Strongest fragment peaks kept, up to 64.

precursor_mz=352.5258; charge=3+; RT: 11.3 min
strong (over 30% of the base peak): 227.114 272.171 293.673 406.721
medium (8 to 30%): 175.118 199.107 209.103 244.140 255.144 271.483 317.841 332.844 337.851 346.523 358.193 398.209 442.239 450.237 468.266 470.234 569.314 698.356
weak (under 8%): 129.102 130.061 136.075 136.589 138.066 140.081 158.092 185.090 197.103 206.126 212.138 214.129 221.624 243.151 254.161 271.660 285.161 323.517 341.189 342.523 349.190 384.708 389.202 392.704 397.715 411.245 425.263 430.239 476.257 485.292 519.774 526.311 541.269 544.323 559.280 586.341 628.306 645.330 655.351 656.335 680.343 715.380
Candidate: SRPETGRPR (confidence 99%)
Formula: C42H74N18O14
Error: -7.2 ppm
Matched intensity: 75%
Bonds covered: 8 of 8
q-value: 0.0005
Neutral mass: 1054.556 Da
Residues the ladder does not order: none
Peak annotations:
- y7++, 406.72
- b2-NH3, 227.11
- y2, 272.17
- y5++, 293.67
- y4-NH3, 468.27
- b4, 470.23
- y1, 175.12
- b2, 244.14
- y5-NH3, 569.31
- a4, 442.24
- y6++, 358.19
- y2-NH3, 255.14
- y7+++, 271.48
- y7-NH3++, 398.21
- y6-NH3, 698.36
- precursor-H2O+++, 346.52
- y5, 586.34
- y2-H2O, 254.16
- b7++, 392.70
- y2++, 136.59
- y6, 715.38
- b3, 341.19
- y8-NH3++, 476.26
- y3-NH3, 411.25
- y6-H2O++, 349.19
- y1-NH3, 158.09
- y7-H2O++, 397.72
- y4++, 243.15
- internal-PETGR, 541.27
- b6, 628.31
- y8+++, 323.52
- internal-GR, 214.13
- y5-NH3++, 285.16
- y3-NH3++, 206.13
- y4, 485.29

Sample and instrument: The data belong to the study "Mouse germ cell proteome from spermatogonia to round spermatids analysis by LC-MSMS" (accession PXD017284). Sample species: Mus musculus. Sample details: material: male germ cells; fraction: fraction 2. enzyme=trypsin. Instrument used: Q Exactive HF. Fragmentation used: HCD.